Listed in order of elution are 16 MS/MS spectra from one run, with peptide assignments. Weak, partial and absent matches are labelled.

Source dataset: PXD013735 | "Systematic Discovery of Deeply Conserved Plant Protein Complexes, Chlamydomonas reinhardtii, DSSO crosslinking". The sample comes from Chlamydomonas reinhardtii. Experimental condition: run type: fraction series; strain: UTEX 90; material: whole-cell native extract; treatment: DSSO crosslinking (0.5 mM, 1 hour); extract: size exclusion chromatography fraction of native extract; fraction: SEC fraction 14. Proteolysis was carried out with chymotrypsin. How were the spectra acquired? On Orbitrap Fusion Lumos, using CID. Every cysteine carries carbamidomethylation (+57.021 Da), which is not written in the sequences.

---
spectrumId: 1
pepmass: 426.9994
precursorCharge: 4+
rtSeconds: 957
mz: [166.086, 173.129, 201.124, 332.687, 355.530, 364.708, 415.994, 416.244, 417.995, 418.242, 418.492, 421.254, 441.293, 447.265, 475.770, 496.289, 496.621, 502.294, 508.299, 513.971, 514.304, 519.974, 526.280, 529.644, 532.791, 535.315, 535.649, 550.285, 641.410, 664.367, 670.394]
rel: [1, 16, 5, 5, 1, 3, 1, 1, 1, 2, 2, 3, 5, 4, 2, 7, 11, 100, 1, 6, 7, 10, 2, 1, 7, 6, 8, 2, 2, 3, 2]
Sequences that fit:
  TVGRVKNASKPSVSKF - 90%
Formula: C75H129N23O22
Calculated monoisotopic mass: 1703.9683 Da
Mass error: +0.1 ppm
Explained intensity: 81%
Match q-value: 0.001
Protein's organism: Chlamydomonas reinhardtii
Fragment matches: y1 = 166.086, a2 = 173.129, b2 = 201.124, y6++ = 332.687, y10+++ = 355.530, internal GRVK = 441.293, y9++ = 475.770, b5-NH3 = 496.289, y14+++ = 502.294, b15+++ = 513.971, b15+++ 13C = 514.304, y10++ = 532.791, y15+++ = 535.315, y15+++ 13C = 535.649, y5-NH3 = 550.285, b6 = 641.410, y6 = 664.367

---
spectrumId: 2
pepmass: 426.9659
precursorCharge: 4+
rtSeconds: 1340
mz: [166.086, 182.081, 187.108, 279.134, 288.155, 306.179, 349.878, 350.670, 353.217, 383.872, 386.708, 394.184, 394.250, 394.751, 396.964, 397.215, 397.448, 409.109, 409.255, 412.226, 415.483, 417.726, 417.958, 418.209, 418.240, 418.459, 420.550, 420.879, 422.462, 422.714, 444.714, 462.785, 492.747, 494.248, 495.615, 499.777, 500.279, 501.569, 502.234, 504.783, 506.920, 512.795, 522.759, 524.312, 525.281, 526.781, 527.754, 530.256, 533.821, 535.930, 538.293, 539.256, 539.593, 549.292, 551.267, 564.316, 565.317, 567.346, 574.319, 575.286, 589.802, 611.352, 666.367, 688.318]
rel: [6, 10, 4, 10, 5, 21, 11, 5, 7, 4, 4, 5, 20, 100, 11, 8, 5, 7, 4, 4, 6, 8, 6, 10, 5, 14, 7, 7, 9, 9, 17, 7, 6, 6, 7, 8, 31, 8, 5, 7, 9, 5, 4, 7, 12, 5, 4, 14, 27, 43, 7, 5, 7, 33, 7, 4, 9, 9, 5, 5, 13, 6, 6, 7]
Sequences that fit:
  VSRFNGGVAPDHSKSF - 90%
Formula: C75H113N23O23
Calculated monoisotopic mass: 1703.8380 Da
Mass error: -2.0 ppm
Explained intensity: 17%
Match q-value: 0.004
Protein's organism: Chlamydomonas reinhardtii
Fragment matches: y1 = 166.086, b2 = 187.108, precursor-H2O++++ = 422.462, precursor-NH3++++ = 422.714, y8++ = 444.714, y9++ = 494.248, y14+++ = 506.920, y10++ = 522.759, y15+++ = 535.930, y11++ = 551.267

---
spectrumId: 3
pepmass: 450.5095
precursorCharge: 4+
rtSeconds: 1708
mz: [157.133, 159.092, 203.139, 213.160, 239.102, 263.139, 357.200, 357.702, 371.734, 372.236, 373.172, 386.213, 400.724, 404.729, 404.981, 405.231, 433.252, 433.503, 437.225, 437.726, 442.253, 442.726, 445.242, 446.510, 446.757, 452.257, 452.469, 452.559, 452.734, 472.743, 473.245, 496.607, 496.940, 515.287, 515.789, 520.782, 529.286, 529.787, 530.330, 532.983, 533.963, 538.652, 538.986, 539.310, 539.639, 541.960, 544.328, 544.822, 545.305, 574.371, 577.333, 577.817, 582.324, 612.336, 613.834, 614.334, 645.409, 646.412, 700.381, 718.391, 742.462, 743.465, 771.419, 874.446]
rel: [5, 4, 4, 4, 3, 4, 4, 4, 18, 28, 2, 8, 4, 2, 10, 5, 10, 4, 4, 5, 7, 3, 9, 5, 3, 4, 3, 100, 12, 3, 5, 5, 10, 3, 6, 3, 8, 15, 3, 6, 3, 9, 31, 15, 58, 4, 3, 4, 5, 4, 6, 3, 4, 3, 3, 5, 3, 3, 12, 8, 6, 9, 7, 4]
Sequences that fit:
  ALKERDGSSIPAIKKW - 90%
Formula: C81H135N23O23
Calculated monoisotopic mass: 1798.0101 Da
Mass error: -0.7 ppm
Explained intensity: 10%
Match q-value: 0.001
Protein's organism: Chlamydomonas reinhardtii
Fragment matches: a2 = 157.133, immonium W = 159.092, b6++ = 357.200, y6++ = 371.734, b9++ = 472.743, b10++ = 529.286, y4 = 574.371, b11++ = 577.817, y5 = 645.409, y6 = 742.462

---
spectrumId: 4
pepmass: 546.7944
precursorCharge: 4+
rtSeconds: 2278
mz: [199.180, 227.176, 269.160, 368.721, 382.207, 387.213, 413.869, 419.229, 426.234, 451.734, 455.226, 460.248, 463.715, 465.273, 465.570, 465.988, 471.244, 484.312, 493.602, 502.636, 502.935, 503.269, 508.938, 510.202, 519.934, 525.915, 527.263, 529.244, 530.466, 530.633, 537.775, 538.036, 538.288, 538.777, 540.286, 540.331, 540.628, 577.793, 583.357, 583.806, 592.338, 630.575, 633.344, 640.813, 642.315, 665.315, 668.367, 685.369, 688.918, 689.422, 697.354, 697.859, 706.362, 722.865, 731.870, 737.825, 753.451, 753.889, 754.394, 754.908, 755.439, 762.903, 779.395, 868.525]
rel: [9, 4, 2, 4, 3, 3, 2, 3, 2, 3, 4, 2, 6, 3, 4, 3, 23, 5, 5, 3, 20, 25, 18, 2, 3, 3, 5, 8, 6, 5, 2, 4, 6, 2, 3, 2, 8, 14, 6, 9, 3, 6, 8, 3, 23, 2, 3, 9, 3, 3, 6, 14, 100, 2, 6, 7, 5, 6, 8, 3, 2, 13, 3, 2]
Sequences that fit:
  KKIGEAYEVLSDDNKKAIY - 90%
Formula: C98H158N24O32
Calculated monoisotopic mass: 2183.1474 Da
Mass error: +0.5 ppm
Explained intensity: 13%
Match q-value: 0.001
Protein's organism: Chlamydomonas reinhardtii
Fragment matches: y6++ = 368.721, b7-NH3++ = 387.213, y7++ = 426.234, b8-NH3++ = 451.734, b8++ = 460.248, y12+++ = 465.570, y13+++ = 519.934, y9++ = 527.263, y10++ = 583.806, y11++ = 633.344, b18+++ = 668.367, y12++ = 697.859, y13++ = 779.395

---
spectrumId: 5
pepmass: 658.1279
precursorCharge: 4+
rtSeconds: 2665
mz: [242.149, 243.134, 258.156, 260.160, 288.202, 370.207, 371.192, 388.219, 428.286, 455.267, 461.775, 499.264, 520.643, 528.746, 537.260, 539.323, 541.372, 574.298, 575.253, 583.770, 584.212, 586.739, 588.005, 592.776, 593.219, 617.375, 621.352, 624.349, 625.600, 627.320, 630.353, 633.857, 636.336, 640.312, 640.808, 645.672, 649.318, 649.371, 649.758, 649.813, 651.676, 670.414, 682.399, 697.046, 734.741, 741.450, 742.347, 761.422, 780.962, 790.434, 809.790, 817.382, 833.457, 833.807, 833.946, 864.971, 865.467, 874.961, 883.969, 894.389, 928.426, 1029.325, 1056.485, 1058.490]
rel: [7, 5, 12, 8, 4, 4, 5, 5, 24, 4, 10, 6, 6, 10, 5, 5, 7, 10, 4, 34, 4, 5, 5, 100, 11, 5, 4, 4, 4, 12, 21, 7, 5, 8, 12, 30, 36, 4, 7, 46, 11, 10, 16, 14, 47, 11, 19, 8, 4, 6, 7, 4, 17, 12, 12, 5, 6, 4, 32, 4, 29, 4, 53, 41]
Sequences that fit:
  AVPRRRSGLAEAVPVGGSQAELPKAL - 90%
Formula: C114H197N37O34
Calculated monoisotopic mass: 2628.4824 Da
Mass error: +0.0 ppm
Explained intensity: 22%
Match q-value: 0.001
Protein's organism: Chlamydomonas reinhardtii
Fragment matches: internal GLA = 242.149, internal GLAE = 371.192, y4 = 428.286, b13+++ = 455.267, b15+++ = 520.643, y5 = 541.372, b12-NH3++ = 624.349, b19+++ = 630.353, y13++ = 633.857, y6 = 670.414, b13++ = 682.399, b21+++ = 697.046, b22+++ = 734.741, y7 = 741.450, b24+++ = 809.790

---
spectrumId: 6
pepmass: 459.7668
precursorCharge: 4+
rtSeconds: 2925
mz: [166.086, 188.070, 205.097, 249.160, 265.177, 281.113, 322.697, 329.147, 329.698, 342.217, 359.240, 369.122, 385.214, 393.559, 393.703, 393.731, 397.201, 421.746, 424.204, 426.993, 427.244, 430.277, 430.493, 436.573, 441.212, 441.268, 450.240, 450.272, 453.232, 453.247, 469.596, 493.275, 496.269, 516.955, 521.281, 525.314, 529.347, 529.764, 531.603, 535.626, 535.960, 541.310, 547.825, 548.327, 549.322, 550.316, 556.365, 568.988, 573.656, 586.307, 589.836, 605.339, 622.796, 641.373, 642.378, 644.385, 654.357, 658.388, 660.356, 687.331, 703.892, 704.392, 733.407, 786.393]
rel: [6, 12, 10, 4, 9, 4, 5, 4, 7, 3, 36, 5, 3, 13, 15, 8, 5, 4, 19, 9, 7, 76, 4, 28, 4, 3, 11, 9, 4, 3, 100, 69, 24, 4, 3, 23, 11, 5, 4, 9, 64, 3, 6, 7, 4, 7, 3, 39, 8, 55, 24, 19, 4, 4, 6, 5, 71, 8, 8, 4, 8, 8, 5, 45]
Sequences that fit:
  TRLPARGTPVEEVAARL - 99%
Formula: C79H138N26O24
Calculated monoisotopic mass: 1835.0377 Da
Mass error: +0.2 ppm
Explained intensity: 55%
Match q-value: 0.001
Protein's organism: Chlamydomonas reinhardtii
Fragment matches: y5++ = 265.177, y6++ = 329.698, y3-NH3 = 342.217, y3 = 359.240, y7-H2O++ = 385.214, b11+++ = 393.559, y4 = 430.277, b12+++ = 436.573, b13+++ = 469.596, b14+++ = 493.275, b15+++ = 516.955, b10++ = 525.314, y5 = 529.347, b16+++ = 568.988, b11++ = 589.836, b12++ = 654.357, y6 = 658.388, b13++ = 703.892, b13++ 13C = 704.392, y14++ = 733.407

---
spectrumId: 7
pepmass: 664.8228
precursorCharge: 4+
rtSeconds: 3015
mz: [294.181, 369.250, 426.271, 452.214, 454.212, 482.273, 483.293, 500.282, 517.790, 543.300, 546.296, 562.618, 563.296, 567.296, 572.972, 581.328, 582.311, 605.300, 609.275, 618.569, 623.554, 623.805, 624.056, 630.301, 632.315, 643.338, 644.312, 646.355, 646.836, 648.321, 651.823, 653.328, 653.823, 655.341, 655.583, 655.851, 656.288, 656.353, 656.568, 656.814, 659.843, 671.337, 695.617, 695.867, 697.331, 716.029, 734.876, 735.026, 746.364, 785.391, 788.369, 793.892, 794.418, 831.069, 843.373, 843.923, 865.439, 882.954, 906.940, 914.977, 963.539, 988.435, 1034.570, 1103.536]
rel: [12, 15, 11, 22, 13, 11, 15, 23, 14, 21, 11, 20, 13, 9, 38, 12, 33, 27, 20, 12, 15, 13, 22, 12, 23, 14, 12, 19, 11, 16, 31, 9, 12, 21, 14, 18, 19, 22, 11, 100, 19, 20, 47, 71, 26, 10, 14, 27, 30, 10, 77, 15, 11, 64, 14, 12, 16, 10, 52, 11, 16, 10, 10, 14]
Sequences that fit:
  KRSPPSWCKTTGAEVQEM[Oxidation]ICKF - 90%
Formula: C114H182N32O35S3
Calculated monoisotopic mass: 2655.2607 Da
Mass error: +0.5 ppm
Explained intensity: 23%
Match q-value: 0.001
Protein's organism: Chlamydomonas reinhardtii
Fragment matches: y2 = 294.181, y3 = 454.212, b15+++ = 562.618, y4 = 567.296, b16+++ = 605.300, b17+++ = 648.321, b18+++ = 697.331, b19+++ = 735.026, b20+++ = 788.369, b14++ = 793.892, b21+++ = 831.069, y6 = 843.373

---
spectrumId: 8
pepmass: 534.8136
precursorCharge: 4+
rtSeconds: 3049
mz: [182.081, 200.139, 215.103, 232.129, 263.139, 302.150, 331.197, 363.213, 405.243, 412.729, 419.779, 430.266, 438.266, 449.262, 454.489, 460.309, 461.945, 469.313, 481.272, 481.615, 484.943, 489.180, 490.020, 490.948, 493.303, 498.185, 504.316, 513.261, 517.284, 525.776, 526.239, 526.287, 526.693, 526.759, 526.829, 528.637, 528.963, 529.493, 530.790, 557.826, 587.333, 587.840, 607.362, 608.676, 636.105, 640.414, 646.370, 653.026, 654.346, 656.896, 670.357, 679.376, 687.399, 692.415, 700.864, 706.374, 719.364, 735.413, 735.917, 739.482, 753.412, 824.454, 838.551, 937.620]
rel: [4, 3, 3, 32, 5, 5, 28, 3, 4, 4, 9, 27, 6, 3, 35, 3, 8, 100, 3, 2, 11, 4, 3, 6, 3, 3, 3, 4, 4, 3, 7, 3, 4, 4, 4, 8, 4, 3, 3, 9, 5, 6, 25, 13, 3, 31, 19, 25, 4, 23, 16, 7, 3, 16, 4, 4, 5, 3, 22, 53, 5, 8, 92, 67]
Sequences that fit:
  AKLPEDVAVVEHPPRRLPL - 90%
Formula: C97H162N28O26
Calculated monoisotopic mass: 2135.2215 Da
Mass error: +1.8 ppm
Explained intensity: 18%
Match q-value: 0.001
Protein's organism: Chlamydomonas reinhardtii
Fragment matches: b2 = 200.139, y10+++ = 405.243, b8++ = 412.729, y11+++ = 438.266, y12+++ = 461.945, y8++ = 493.303, y9++ = 557.826, y10++ = 607.362, y16+++ = 608.676, y17+++ = 646.370, b6 = 654.346, y11++ = 656.896, y12++ = 692.415, b7 = 753.412, b8 = 824.454

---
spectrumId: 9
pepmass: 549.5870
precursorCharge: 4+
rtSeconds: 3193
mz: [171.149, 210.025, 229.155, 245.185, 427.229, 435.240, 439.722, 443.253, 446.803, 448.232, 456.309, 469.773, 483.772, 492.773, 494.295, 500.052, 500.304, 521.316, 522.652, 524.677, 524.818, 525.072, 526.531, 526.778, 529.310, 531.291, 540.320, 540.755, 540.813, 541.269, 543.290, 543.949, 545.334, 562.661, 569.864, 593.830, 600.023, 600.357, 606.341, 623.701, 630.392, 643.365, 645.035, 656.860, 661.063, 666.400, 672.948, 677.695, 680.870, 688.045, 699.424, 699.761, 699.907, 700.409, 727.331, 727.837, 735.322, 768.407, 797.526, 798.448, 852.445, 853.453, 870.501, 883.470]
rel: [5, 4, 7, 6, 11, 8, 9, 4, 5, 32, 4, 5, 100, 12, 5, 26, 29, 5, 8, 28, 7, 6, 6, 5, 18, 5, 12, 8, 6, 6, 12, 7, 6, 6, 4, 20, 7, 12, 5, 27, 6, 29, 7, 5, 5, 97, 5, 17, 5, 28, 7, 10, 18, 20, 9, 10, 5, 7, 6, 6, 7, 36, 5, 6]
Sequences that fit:
  VVKAIGTKLVEGRVDSVRGVL - 90%
Formula: C97H175N29O28
Calculated monoisotopic mass: 2194.3161 Da
Mass error: +1.3 ppm
Explained intensity: 44%
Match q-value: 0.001
Protein's organism: Chlamydomonas reinhardtii
Fragment matches: a2 = 171.149, b9-H2O++ = 446.803, y19++++ = 500.052, y19++++ 13C = 500.304, b15+++ = 522.652, y20++++ = 524.818, y20++++ 13C = 525.072, y10++ = 529.310, precursor-NH3++++ = 545.334, b11++ = 569.864, y11++ = 593.830, y17+++ = 600.023, y17+++ 13C = 600.357, y18+++ = 623.701, y6 = 630.392, y12++ = 643.365, y19+++ = 666.400, y20+++ = 699.424, y20+++ 13C = 699.761, y13++ = 699.907, y13++ 13C = 700.409, b8 = 797.526

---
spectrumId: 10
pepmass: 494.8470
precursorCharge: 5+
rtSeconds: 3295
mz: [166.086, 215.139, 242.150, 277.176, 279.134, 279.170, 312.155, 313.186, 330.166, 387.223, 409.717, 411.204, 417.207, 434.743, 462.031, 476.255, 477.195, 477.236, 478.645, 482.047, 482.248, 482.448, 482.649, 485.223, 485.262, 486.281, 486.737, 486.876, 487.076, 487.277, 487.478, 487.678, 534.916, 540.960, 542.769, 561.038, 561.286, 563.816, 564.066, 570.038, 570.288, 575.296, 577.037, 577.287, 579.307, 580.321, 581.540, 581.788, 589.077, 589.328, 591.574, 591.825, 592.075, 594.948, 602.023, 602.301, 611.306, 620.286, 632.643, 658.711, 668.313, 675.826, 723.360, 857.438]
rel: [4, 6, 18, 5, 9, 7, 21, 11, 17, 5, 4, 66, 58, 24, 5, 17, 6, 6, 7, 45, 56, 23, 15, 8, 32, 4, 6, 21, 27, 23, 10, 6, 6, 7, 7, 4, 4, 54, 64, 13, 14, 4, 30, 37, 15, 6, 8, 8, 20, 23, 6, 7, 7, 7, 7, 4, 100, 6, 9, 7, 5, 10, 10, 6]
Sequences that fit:
  RM[Oxidation]GTLIDRFDEHDGPVRGVHF - 90%
Formula: C107H164N34O32S
Calculated monoisotopic mass: 2469.1972 Da
Mass error: +0.6 ppm
Explained intensity: 34%
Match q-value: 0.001
Protein's organism: Chlamydomonas reinhardtii
Fragment matches: y1 = 166.086, y11+++ = 417.207, y8++ = 434.743, precursor-CH4SO^5 = 482.047, precursor-CH4SO^5 13C = 482.248, precursor-CH4SO^5 13C2 = 482.448, precursor-CH4SO^5 13C3 = 482.649, b13+++ = 534.916, b5 = 575.296, y15+++ = 594.948, b10-H2O++ = 602.301, b10++ = 611.306, y16+++ = 632.643, b11++ = 675.826, b19+++ = 723.360

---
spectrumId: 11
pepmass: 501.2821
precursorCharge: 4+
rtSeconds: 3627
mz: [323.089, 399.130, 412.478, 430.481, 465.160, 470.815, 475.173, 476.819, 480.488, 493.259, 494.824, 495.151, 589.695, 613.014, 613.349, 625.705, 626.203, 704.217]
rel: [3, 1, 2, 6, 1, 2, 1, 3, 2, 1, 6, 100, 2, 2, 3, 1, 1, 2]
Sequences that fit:
  NIKRQGIQELQAKLDTF - 60%
  none of these - 40%
Fragment matches: y14++++ = 412.478, b16+++ = 613.014, b16+++ 13C = 613.349

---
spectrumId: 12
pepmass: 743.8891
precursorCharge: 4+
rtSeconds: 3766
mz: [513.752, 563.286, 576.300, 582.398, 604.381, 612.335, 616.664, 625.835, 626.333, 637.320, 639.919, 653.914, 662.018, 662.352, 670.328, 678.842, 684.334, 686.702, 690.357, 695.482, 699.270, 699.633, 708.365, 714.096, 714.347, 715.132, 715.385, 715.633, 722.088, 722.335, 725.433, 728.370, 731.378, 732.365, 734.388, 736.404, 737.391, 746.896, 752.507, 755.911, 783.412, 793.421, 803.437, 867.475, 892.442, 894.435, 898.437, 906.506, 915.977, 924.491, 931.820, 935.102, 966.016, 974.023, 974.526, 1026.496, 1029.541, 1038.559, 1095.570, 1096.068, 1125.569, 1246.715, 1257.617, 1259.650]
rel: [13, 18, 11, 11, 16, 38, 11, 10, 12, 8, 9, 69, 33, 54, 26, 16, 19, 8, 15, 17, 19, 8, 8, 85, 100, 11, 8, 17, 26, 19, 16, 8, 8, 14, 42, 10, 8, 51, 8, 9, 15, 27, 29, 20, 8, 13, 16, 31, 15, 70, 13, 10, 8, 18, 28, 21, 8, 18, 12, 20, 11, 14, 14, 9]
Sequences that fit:
  DGRVAGNIDQVNQILEVGSRQEGARKY - 90%
Formula: C124H206N42O43
Calculated monoisotopic mass: 2971.5224 Da
Mass error: +1.6 ppm
Explained intensity: 39%
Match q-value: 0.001
Protein's organism: Chlamydomonas reinhardtii
Fragment matches: b10++ = 513.752, b11++ = 563.286, y10++ = 576.300, y16+++ = 616.664, y11++ = 625.835, y11++ 13C = 626.333, b7 = 670.328, b13++ = 684.334, y12++ = 690.357, y26++++ = 715.132, y26++++ 13C = 715.385, y26++++ 13C2 = 715.633, b14-NH3++ = 732.365, y13++ = 746.896, b8 = 783.412, y14++ = 803.437, y15++ = 867.475, b9 = 898.437, y16-NH3++ = 915.977, y16++ = 924.491, y17++ = 974.023, y17++ 13C = 974.526, b10 = 1026.496, y18-NH3++ = 1029.541, y19++ = 1095.570, y19++ 13C = 1096.068, b11 = 1125.569

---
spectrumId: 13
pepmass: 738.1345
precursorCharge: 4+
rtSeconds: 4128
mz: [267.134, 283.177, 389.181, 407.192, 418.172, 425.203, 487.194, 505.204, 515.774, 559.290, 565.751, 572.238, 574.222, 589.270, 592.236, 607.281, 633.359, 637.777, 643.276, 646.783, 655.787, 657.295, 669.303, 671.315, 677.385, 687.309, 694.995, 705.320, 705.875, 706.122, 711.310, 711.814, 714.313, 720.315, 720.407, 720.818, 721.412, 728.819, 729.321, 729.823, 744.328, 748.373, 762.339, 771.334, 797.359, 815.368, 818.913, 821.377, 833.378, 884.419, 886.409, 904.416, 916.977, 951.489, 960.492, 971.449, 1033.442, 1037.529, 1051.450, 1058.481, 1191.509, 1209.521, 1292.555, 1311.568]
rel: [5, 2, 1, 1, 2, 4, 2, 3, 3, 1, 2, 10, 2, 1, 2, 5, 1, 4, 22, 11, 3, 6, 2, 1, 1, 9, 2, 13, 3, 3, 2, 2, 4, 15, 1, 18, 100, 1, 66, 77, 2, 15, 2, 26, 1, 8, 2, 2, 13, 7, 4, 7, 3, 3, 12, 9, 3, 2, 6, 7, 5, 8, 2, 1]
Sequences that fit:
  EQGLRTRFPQFEFPVSPGKPGQRSGF - 60%
  none of these - 40%
Fragment matches: y10++ = 515.774, y11++ = 559.290, y25++++ = 705.875, y25++++ 13C = 706.122, y7 = 748.373, b13++ = 818.913, b15++ = 916.977, b16-H2O++ = 951.489, b16++ = 960.492, b18++ = 1037.529

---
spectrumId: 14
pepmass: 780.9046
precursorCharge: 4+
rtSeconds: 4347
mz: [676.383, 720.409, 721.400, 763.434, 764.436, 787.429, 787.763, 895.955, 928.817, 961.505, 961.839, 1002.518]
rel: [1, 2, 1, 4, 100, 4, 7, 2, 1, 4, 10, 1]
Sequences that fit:
  AKSVFGEDALVNVSVEKTAGGPDGAGGRLVGY - 60%
  none of these - 40%
Fragment matches: y7 = 721.400, y19++ = 895.955, b30+++ = 961.505, b30+++ 13C = 961.839, y21++ = 1002.518

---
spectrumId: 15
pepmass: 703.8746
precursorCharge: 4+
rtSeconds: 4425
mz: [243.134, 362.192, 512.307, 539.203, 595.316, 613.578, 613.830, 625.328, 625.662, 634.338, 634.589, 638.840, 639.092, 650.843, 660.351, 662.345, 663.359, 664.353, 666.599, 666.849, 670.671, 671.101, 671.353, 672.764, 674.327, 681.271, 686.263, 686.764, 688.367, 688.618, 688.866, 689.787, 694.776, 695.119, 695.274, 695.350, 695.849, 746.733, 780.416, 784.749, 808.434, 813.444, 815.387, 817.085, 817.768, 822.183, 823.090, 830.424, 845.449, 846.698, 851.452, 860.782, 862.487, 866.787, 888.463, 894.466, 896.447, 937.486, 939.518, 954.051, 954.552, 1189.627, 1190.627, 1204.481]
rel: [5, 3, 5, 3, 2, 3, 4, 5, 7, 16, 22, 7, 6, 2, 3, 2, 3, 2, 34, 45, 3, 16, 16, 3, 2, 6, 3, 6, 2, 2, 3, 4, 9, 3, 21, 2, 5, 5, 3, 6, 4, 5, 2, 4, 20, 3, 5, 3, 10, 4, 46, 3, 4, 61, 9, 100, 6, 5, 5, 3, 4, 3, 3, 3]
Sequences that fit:
  TLCVADSDKADKLKQSLPPGLNVTEL - 90%
Formula: C121H206N32O42S
Calculated monoisotopic mass: 2811.4688 Da
Mass error: +0.2 ppm
Explained intensity: 45%
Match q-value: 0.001
Protein's organism: Chlamydomonas reinhardtii
Fragment matches: y2-H2O = 243.134, y3 = 362.192, b17+++ = 625.328, b17+++ 13C = 625.662, b21+++ = 746.733, y22+++ = 780.416, b22+++ = 784.749, y23+++ = 813.444, b23+++ = 817.768, b24+++ = 851.452, y24+++ = 866.787, b25+++ = 894.466, b17++ = 937.486, y9 = 939.518

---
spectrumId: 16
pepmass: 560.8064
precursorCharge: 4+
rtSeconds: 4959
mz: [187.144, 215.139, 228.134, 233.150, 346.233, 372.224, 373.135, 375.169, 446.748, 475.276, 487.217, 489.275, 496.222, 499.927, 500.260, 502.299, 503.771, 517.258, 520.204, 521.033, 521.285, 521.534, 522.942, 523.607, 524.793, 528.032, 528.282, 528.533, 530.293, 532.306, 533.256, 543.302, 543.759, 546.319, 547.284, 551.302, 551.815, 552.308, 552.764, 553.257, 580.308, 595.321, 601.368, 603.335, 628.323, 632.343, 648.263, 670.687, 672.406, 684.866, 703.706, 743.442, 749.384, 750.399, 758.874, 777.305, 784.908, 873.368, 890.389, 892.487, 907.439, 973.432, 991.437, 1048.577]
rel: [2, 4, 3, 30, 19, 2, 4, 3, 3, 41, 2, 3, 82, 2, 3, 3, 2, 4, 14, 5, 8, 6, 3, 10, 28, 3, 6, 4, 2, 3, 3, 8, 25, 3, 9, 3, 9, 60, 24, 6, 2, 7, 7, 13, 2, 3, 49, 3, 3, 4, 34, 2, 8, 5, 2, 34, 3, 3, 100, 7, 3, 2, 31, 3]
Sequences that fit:
  AALREDAERTAAIEAAVRDVL - 90%
Formula: C94H162N30O33
Calculated monoisotopic mass: 2239.1921 Da
Mass error: +2.0 ppm
Explained intensity: 13%
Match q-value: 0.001
Fragment matches: y7++ = 372.224, b14+++ = 499.927, b14+++ 13C = 500.260, y4 = 502.299, b15+++ = 523.607, b16+++ = 547.284, b17+++ = 580.308, y5 = 601.368, b12++ = 628.323, b18+++ = 632.343, b19+++ = 670.687, y6 = 672.406, b13++ = 684.866, b20+++ = 703.706, y7 = 743.442, b14++ = 749.384, b15++ = 784.908